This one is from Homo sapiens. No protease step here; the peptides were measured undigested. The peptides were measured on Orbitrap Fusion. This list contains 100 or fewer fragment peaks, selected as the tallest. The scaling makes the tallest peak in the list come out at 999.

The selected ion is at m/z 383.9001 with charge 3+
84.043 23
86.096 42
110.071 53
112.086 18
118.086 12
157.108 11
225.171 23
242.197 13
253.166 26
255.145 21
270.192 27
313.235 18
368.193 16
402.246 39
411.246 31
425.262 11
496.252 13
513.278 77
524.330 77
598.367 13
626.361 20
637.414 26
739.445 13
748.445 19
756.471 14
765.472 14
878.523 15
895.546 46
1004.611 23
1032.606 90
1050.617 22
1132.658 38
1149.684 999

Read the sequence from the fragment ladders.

Since the precursor at m/z 383.9001 has charge 3+, its neutral mass is 1148.678 Da.

Beginning at water plus a proton (19.018), read the y ions from the C-terminus:
y1 118.086: +99.068 = V
y2 255.145: +137.059 = H
y3 411.246: +156.101 = R
y4 524.330: +113.084 = L/I
y5 637.414: +113.084 = L/I
y6 765.472: +128.058 = Q
Delta mass, final y ion to intact peptide (MH+): 384.21 = a gap, left open

The b ions, taken from the N-terminus, build up from a proton (1.007):
b2 270.192: +269.185 = a gap (could be L/I + R, in either order)
b4 513.278: +243.086 = a gap (could be D + Q, or E + N, or G + W, in either order)
b5 626.361: +113.083 = L/I
b6 739.445: +113.084 = L/I
b7 895.546: +156.101 = R
b8 1032.606: +137.060 = H
Gap from the last b ion to MH+ - H2O: 99.07 = V

Between the cleavages of b 270.192 and y 765.472, by the precursor mass: 115.03 = D

Together the steps give [269.185]DQLLRHV, with each open stretch written as its mass. L = Leu or Ile.

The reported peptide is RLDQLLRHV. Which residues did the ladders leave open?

269.185 Da is RL, whose residues add up to 269.185.
Total: 1148.678 Da calculated, 1148.678 Da from the precursor.

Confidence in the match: 0.99
Ion assignments: 118.086 is y(1), 255.145 is y(2), 411.246 is y(3), 524.330 is y(4), 637.414 is y(5), 765.472 is y(6), 270.192 is b(2), 513.278 is b(4), 626.361 is b(5), 739.445 is b(6), 895.546 is b(7), 1032.606 is b(8), 748.445 is y(6)-17, 253.166 is b(2)-17, 368.193 is b(3)-17, 496.252 is b(4)-17, 878.523 is b(7)-17, 242.197 is a(2), 598.367 is a(5), 1004.611 is a(8), 1149.684 is prec, 86.096 is immonium L/I, 110.071 is immonium H, 112.086 is immonium R-17